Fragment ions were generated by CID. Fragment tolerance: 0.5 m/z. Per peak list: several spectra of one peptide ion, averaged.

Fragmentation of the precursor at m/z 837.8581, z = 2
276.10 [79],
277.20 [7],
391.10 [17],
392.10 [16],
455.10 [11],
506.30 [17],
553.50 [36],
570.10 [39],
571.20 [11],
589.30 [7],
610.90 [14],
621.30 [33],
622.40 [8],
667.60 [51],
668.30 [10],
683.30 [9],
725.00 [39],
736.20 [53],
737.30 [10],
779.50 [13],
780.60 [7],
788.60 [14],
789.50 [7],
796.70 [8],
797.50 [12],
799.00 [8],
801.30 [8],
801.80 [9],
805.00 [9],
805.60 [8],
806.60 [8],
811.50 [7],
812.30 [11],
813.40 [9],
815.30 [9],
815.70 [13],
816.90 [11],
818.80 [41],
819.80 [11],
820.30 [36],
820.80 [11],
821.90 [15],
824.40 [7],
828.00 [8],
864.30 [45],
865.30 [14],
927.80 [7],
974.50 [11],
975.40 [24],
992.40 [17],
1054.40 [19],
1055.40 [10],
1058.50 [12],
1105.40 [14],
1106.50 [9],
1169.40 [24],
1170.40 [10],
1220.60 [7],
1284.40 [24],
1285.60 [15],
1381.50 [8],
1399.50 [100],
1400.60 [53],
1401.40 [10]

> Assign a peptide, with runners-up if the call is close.
1. Q[-17.0265]DDLDLQKDDDDTR - 99%

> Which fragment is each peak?
b12+ at 1399.50; y2+ at 276.10; y6+ at 736.20; b12+ iso1 at 1400.60; y11++ at 667.60; y7+ at 864.30; b5+ at 570.10; y12++ at 725.00; y9++ at 553.50; y5+ at 621.30; b11+ at 1284.40; b10+ at 1169.40; y8-NH3+ at 975.40; b9+ at 1054.40; y3+ at 391.10; y8+ at 992.40; y4+ at 506.30; b11+ iso1 at 1285.60; y9+ at 1105.40; y7+ iso1 at 865.30; y10++ at 610.90; b4+ at 455.10; b5+ iso1 at 571.20; b9+ iso1 at 1055.40; y6+ iso1 at 737.30; b10+ iso1 at 1170.40; b6+ at 683.30; y9+ iso1 at 1106.50; y5+ iso1 at 622.40; b12-H2O+ at 1381.50; y10+ at 1220.60

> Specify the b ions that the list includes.
b4, b5, b6, b9, b10, b11 and b12.

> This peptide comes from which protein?
Telomeric repeat-binding factor 2-interacting protein 1 (Terf2ip, Q5EAN7), residues 359 to 372.

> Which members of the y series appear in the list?
y2, y3, y4, y5, y6, y7, y8, y9, y10, y11 and y12.

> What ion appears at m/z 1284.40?
m/z 1284.40 is assigned as b11+, that is, the first 11 residues (QDDLDLQKDDD), charge 1+.